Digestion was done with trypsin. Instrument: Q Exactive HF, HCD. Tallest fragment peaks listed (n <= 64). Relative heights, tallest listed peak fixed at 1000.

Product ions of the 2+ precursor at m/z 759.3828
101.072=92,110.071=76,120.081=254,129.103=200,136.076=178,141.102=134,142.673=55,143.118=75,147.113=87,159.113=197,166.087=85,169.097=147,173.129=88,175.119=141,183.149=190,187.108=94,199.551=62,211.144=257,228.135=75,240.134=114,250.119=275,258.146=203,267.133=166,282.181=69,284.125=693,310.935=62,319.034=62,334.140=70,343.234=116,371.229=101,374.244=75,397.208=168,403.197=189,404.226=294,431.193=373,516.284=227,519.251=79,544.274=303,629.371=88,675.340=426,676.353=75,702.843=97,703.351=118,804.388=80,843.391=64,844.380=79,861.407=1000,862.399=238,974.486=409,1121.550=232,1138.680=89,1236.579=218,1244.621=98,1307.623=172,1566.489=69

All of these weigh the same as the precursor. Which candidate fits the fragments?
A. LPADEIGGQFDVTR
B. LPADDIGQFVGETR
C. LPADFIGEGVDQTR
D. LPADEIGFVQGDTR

C

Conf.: 99%
Matched peaks: y8 (861.407) | int PAD (284.125) | y6 (675.340) | y9 (974.486) | int PADF (431.193) | b5 (544.274) | y3 (404.226) | b2 (211.144) | F immonium (120.081) | y10 (1121.550) | a5 (516.284) | y11 (1236.579) | a2 (183.149) | y12 (1307.623) | b4 (397.208) | int PA (169.097) | y1 (175.119) | int PA-CO (141.102) | y13++ isotope (703.351) | y13++ (702.843) | Q immonium (101.072) | y7 (804.388) | y4 (519.251) | y8-NH3 (844.380) | int ADF (334.140) | b3 (282.181) | y8-H2O (843.391)